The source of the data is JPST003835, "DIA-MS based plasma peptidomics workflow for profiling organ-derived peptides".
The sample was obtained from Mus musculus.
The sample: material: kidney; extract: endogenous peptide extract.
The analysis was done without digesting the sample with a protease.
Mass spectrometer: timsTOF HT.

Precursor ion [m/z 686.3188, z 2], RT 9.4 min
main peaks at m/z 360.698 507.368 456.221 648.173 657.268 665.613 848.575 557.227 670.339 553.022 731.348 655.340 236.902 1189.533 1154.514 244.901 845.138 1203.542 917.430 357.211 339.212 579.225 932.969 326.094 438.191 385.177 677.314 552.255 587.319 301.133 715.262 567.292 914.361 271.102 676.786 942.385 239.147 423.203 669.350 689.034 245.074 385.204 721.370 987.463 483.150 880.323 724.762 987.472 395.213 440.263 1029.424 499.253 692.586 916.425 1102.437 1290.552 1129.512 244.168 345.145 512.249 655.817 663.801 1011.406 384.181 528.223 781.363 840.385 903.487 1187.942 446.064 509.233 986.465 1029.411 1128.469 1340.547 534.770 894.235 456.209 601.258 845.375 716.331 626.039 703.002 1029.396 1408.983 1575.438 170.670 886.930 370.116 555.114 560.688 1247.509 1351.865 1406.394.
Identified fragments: {"y2+": 244.168, "b4+": 385.177, "y7++": 423.203, "b5-H2O+": 438.191, "b5+": 456.209, "b6-H2O+": 509.233, "parent-H2O++": 677.314, "y7+": 845.375, "b9+": 914.361, "y8+": 916.425, "y9+": 987.463, "b10-H2O+": 1011.406, "b10+": 1029.396, "b11+": 1128.469, "y11+": 1203.542}
Possible peptides:
  PASEAAEEEDVPK, 90%
Modifications: none; Chemical formula: C57H90N14O25; Precursor mass error: +2.1 ppm; Explained intensity: 14%; Bond coverage: 7 of 12; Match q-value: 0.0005; Species: Mus musculus; Neutral mass: 1370.623 Da